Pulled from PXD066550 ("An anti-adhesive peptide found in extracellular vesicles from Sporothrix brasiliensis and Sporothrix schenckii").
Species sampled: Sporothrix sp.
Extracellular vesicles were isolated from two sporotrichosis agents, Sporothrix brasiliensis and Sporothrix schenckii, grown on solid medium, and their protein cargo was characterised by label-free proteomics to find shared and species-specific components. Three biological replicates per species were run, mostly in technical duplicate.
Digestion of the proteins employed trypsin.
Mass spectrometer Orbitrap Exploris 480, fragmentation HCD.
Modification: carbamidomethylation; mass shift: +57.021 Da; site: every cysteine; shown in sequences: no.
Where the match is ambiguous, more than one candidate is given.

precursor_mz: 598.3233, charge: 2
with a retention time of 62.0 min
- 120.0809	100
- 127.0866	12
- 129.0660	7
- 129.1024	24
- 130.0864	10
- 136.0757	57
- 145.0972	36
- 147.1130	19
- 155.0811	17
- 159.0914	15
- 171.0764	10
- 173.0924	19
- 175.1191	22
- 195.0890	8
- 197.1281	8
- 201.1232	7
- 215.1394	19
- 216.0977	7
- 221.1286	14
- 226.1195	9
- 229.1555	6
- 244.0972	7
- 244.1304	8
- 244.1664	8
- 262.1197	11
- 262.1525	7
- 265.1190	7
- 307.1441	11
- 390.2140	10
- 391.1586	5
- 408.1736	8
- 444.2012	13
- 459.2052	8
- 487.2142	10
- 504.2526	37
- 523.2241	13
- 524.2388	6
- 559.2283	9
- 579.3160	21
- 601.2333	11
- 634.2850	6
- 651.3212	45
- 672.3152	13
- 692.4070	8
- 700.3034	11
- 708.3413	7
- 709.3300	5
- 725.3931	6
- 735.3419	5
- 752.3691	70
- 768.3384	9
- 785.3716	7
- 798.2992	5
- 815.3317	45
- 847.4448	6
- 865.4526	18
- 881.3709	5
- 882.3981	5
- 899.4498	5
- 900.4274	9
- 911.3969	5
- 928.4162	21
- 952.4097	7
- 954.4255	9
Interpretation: FNEIIPYATK [98%]
Formula: C57H86N12O16 | Mass error: +3.0 ppm | Intensity explained: 31% | Bonds covered: 5 of 9 | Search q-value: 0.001 | Neutral mass: 1194.632 Da | Order not fixed by the main ion series: F1-N2, P6-T9
Explained peaks:
147.1130,y1
579.3160,y5
692.4070,y6
262.1197,b2
391.1586,b3
504.2526,b4
129.1024,y1-H2O
130.0864,y1-NH3
487.2142,b4-NH3
120.0809,immonium F
136.0757,immonium Y
Looks chimeric with: YEGHNVDILTFNQSR [z=3] - y1 175.1191, y2 262.1525, y3 390.2140, y5 651.3212, b6 700.3034, y6 752.3691, b7 815.3317, y7 865.4526, b8 928.4162